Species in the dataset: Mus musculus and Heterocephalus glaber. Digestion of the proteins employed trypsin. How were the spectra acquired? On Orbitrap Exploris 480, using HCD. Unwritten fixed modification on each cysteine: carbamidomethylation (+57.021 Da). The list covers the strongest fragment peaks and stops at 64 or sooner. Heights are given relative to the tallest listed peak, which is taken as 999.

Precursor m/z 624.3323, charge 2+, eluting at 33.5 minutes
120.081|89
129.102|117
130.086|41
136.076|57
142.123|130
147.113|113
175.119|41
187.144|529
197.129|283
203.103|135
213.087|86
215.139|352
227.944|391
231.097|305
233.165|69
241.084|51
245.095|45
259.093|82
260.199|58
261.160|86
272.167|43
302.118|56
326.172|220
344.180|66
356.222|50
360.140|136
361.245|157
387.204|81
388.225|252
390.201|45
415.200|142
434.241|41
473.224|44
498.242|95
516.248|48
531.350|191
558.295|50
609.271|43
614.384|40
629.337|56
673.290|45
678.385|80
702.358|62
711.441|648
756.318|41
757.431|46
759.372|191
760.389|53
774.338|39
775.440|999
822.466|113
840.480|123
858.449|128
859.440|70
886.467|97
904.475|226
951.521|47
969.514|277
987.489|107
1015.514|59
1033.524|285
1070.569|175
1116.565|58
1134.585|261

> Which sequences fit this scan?
ITEEPM(+15.99)GITLK
P(correct): 99%
Alternative assignments: none found

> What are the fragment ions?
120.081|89 [n/a]
129.102|117 [y1-H2O]
130.086|41 [y1-NH3]
136.076|57 [n/a]
142.123|130 [n/a]
147.113|113 [y1]
175.119|41 [n/a]
187.144|529 [a2]
197.129|283 [b2-H2O]
203.103|135 [int. TE-CO]
213.087|86 [int. TE-H2O]
215.139|352 [b2]
227.944|391 [n/a]
231.097|305 [int. TE]
233.165|69 [n/a]
241.084|51 [int. EE-H2O]
245.095|45 [int. PM(+15.99)]
259.093|82 [int. EE]
260.199|58 [y2]
261.160|86 [n/a]
272.167|43 [n/a]
302.118|56 [int. PM(+15.99)G]
326.172|220 [b3-H2O]
344.180|66 [b3]
356.222|50 [y7-CH4SO 2+]
360.140|136 [int. TEE]
361.245|157 [y3]
387.204|81 [n/a]
388.225|252 [y7 2+]
390.201|45 [n/a]
415.200|142 [int. PM(+15.99)GI]
434.241|41 [n/a]
473.224|44 [b4]
498.242|95 [n/a]
516.248|48 [int. PM(+15.99)GIT]
531.350|191 [y5]
558.295|50 [n/a]
609.271|43 [n/a]
614.384|40 [y6-CH4SO]
629.337|56 [int. PM(+15.99)GITL]
673.290|45 [n/a]
678.385|80 [y6]
702.358|62 [n/a]
711.441|648 [y7-CH4SO]
756.318|41 [b7-H2O]
757.431|46 [y7-H2O]
759.372|191 [n/a]
760.389|53 [n/a]
774.338|39 [b7]
775.440|999 [y7]
822.466|113 [n/a]
840.480|123 [y8-CH4SO]
858.449|128 [n/a]
859.440|70 [n/a]
886.467|97 [y8-H2O]
904.475|226 [y8]
951.521|47 [n/a]
969.514|277 [n/a]
987.489|107 [n/a]
1015.514|59 [y9-H2O]
1033.524|285 [y9]
1070.569|175 [y10-CH4SO]
1116.565|58 [y10-H2O]
1134.585|261 [y10]

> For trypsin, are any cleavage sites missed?
Zero.

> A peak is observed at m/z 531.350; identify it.
The peak at m/z 531.350 belongs to y5, i.e. the last 5 residues (GITLK), charge 1+.

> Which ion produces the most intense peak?
The signal at m/z 775.440 corresponds to y7, namely the last 7 residues (PMGITLK), charge 1+.

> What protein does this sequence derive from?
55 kDa erythrocyte membrane protein (Mpp1, P70290, Mus musculus), residues 77 to 87.